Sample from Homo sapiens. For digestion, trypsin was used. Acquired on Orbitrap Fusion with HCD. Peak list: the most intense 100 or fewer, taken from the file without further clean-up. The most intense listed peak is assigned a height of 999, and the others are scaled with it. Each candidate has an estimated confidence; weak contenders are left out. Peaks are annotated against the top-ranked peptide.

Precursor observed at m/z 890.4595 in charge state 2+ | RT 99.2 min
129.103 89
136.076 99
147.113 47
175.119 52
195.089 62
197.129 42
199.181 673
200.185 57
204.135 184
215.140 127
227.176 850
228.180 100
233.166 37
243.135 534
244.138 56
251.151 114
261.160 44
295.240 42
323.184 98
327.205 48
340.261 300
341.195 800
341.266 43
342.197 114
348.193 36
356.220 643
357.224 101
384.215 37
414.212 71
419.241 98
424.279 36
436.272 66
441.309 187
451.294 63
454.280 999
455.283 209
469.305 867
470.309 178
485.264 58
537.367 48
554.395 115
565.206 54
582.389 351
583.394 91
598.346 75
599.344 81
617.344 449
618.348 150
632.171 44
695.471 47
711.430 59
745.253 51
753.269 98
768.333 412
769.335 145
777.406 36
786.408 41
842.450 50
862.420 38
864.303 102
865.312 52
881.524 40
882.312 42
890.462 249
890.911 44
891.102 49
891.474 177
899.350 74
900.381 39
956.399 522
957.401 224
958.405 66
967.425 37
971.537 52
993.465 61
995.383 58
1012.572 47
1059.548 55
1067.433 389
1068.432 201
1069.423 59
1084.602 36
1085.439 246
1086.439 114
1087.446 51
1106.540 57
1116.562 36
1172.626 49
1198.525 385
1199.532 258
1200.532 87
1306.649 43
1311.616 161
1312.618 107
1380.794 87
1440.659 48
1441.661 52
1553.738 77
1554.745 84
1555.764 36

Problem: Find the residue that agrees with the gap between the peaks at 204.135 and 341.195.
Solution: Subtraction gives 137.060, which matches the residue mass of histidine (H) (137.059).

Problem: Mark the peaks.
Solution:
y1	147.113
y2	204.135
y3	341.195
y4	454.280
y5	617.344
y6	768.333
y8	956.399
y9	1085.439
y10	1198.525
y11	1311.616
y12	1440.659
y13	1553.738
b2	227.176
b3	340.261
b4	469.305
b5	582.389
b6	695.471
b9	1012.572
y1-H2O	129.103
y3-H2O	323.184
y4-H2O	436.272
y9-H2O	1067.433
b4-H2O	451.294
a2	199.181
a4	441.309
a5	554.395
p(2+)	890.462
int(HG)	195.089
int(LE-CO)	215.140
int(LE)	243.135
int(LH)	251.151
int(ILE)	356.220
int(EIIE)	485.264
int(C(triox)YLH)	565.206
imm. Y	136.076
a2 M+1	200.185
b2 M+1	228.180
int(LE) M+1	244.138
b3 M+1	341.266
y3 M+1	342.197
int(ILE) M+1	357.224
y4 M+1	455.283
b4 M+1	470.309
b5 M+1	583.394
y5 M+1	618.348
y6 M+1	769.335
y8 M+1	957.401
y8 M+2	958.405
y9-H2O M+1	1068.432
y9 M+1	1086.439
y9 M+2	1087.446
y10 M+1	1199.532
y10 M+2	1200.532
y11 M+1	1312.618
y12 M+1	1441.661
y13 M+1	1554.745

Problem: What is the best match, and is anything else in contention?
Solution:
1. IILEIIEGMC(triox)YLHGK [0.90]

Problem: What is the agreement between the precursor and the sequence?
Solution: Theoretical m/z 890.4546; mass error +5.5 ppm.

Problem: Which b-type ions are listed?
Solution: b2, b3, b4, b5, b6 and b9.